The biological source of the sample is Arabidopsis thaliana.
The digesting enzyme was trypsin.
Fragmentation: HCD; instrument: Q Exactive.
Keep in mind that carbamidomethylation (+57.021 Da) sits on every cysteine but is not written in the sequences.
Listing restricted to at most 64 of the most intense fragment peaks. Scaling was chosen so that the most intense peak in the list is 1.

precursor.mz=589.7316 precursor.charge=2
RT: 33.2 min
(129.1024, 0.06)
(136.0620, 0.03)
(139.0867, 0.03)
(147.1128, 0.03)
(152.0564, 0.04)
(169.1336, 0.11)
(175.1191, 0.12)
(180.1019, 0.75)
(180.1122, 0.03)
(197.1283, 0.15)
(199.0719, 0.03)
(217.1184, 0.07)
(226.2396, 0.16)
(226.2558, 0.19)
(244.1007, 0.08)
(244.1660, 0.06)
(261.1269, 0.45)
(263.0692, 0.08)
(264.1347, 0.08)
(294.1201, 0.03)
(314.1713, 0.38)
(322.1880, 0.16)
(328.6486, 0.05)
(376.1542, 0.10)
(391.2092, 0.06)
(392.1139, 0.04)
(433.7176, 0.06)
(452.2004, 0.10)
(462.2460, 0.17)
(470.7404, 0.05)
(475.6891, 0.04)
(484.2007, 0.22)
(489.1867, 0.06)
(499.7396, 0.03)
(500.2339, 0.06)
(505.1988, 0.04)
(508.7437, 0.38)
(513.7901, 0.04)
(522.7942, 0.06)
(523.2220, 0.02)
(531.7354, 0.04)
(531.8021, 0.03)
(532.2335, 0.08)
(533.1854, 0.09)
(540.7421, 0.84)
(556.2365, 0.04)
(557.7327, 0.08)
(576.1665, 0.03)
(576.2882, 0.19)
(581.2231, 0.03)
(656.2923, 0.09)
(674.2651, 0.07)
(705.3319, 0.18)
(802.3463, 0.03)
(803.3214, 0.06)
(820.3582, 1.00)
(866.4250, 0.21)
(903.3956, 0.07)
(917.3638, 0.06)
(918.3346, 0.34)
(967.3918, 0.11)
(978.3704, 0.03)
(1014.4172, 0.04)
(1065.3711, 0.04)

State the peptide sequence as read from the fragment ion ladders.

With a charge of 2+, the precursor at m/z 589.7316 amounts to 1177.449 Da as a neutral molecule.

y series, reading in from the C-terminus, initial value water plus a proton (19.018):
y1 175.1191: +156.1013 = R
y2 322.1880: +147.0689 = F
y3 489.1867: +166.9987 = S(+79.97)
y5 674.2651: +185.0784 = a gap that fits A + N, or G + Q (order open)
y7 918.3346: +244.0695 = a gap that fits D + E, or M(+15.99) + P (order open)
y8 1065.3711: +147.0365 = M(+15.99)
Remainder from the last y ion to MH+: 113.08 = L/I

b series, read from the N-terminus, beginning at a proton (1.007):
b2 261.1269: +260.1196 = a gap that fits L/I + M(+15.99), or P + Y (order open)
b3 376.1542: +115.0273 = D
b4 505.1988: +129.0446 = E

These steps get as far as LM[Oxidation]DE[gap 185.0784]S[Phospho]FR, leaving the gaps open. Leu and Ile weigh the same, so both are written L.

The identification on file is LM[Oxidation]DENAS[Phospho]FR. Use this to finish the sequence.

185.0784 = NA (calculated 185.080)
Whole peptide: calculated 1177.447 Da, measured 1177.449.

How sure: very high
Identified fragments:
ion	m/z
y1	175.1191
b2-CH4SO	197.1283
b2	261.1269
int(M[Oxidation]D)	263.0692
y2	322.1880
b3	376.1542
y3-H3PO4	391.2092
int(M[Oxidation]DE)	392.1139
y4-H3PO4	462.2460
y8-H3PO4^2	484.2007
y3	489.1867
b4	505.1988
y8^2	533.1854
prec-H3PO4^2	540.7421
prec-CH4SO^2	557.7327
y5-H3PO4	576.2882
prec-NH3^2	581.2231
y5	674.2651
y6-H3PO4	705.3319
y7-H3PO4	820.3582
y7	918.3346
y8-H3PO4	967.3918
y8	1065.3711